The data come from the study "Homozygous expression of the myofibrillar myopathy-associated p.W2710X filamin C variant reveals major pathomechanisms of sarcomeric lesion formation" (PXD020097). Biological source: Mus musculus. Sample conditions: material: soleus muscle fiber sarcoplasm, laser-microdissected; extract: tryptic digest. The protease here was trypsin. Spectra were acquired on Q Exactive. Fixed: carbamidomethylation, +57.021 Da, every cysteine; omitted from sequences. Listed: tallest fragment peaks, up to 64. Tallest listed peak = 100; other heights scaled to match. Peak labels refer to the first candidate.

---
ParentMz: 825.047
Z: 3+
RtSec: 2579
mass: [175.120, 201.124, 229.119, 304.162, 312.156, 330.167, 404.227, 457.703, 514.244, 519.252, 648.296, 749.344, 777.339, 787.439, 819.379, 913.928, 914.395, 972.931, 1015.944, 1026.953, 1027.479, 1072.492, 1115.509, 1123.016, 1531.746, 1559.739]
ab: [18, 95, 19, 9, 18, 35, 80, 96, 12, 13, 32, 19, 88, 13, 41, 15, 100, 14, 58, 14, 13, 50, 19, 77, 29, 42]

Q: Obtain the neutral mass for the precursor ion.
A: The expression (m/z − 1.00728) × 3 evaluates to 2472.119 Da.

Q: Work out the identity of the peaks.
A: 914.395 = y7; 457.703 = y7++; 201.124 = a2; 777.339 = y6; 404.227 = y3; 1123.016 = y19++; 1015.944 = y17++; 1072.492 = y18++; 1559.739 = b14; 819.379 = precursor-NH3+++; 330.167 = b3; 648.296 = y5; 1531.746 = a14; 229.119 = b2; 175.120 = y1; 312.156 = b3-H2O; 1026.953 = b18-NH3++; 1027.479 = y8; 519.252 = y4; 787.439 = b7; 514.244 = y8++

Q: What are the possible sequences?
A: DLTLSTRPEEGCSLHEEDTQR
ID confidence: high, 99%

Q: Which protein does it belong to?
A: Telethonin (Tcap, O70548), residues 27 to 47 (shared; other genes: 1).